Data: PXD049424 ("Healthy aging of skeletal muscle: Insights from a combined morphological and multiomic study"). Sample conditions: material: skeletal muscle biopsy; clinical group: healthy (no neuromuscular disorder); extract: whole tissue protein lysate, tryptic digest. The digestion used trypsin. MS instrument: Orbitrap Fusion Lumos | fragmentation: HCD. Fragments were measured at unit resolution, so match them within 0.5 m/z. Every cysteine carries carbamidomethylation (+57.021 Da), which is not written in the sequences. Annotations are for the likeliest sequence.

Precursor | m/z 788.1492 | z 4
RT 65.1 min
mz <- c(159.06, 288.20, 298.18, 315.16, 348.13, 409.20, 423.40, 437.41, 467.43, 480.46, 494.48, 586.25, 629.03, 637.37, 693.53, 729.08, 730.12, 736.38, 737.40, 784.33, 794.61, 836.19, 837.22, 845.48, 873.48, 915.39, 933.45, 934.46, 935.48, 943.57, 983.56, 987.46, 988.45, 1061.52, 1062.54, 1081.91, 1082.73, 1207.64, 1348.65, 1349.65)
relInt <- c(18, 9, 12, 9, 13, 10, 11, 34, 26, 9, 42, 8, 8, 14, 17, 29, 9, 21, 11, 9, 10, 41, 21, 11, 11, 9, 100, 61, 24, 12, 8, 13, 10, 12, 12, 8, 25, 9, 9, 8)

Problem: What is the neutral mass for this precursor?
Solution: Computed: 3148.568 Da. Method: (m/z − 1.00728) × 4.

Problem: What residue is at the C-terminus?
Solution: Lysine [K].

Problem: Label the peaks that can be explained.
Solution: y4 348.13, y9 933.45, y9^2 467.43, y10 +K 1061.52, y12 +TW 1348.65, y20^2 1081.91, y22^2 +HN 1207.64, b4 409.20, b6 +VE 637.37, b7 +V 736.38, b8 +H 873.48, b8^2 437.41, b9 +N 987.46, b9^2 494.48, b12^2 +PTA 629.03, b13^2 +E 693.53, b14^2 +A 729.08, b15^2 +M 794.61, y9-H2O 915.39, imm W 159.06, b7 13C 737.40, y9 13C 934.46, b9 13C 988.45, y12 13C 1349.65

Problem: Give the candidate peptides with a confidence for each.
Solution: PPVDVEVHNPTAEAMTITWKPPLYDGGSK
Estimated probability: 0.99
Runners-up: none

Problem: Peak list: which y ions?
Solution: y4, y9, y10, y12, y20 and y22.

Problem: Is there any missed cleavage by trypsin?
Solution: Zero missed sites.

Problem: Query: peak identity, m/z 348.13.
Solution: Peak m/z 348.13 -> y4: the last 4 residues (GGSK), charge 1+.